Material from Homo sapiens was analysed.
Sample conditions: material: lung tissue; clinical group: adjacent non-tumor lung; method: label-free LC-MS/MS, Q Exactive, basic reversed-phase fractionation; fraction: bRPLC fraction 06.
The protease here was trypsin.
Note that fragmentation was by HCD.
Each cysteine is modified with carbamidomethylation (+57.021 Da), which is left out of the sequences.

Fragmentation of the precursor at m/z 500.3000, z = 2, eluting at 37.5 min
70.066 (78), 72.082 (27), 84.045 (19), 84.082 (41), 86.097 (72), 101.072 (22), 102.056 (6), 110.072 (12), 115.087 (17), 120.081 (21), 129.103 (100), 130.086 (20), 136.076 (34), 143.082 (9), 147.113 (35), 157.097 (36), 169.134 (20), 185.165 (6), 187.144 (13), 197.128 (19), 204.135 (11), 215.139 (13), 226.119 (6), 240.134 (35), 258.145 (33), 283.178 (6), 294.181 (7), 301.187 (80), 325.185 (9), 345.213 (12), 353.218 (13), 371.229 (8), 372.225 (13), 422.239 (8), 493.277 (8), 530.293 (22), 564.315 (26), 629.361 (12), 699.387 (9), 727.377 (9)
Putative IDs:
1. (+43.01)-ITLVSAAPGK [90%]
Chemical formula: C44H78N12O14; Calculated monoisotopic mass: 998.5760 Da; Precursor error: +9.4 ppm; Protein match: Acyl-coenzyme A thioesterase 13 (ACOT13, Q9NPJ3); Position in protein: 28-37; Species: Homo sapiens; Precursor neutral mass: 998.585 Da
Peak identities: 70.066 (immonium P), 72.082 (immonium V), 84.082 (immonium K-NH3), 86.097 (immonium L/I), 115.087 (int(AA-CO)), 129.103 (a1), 130.086 (y1-NH3), 143.082 (int(AA)), 147.113 (y1), 157.097 (b1), 187.144 (int(TL-CO)), 197.128 (int(TL-H2O)), 204.135 (y2), 215.139 (int(TL)), 226.119 (int(APG)), 240.134 (b2-H2O), 258.145 (b2), 283.178 (y3-H2O), 301.187 (y3), 353.218 (b3-H2O), 371.229 (b3), 372.225 (y4), 530.293 (y6), 629.361 (y7)
Another precursor seems to contribute: PPVQAAYQK/2 at m/z 501.27, with 294.181 (b3), 422.239 (b4), 493.277 (b5), 564.315 (b6), 727.377 (b7)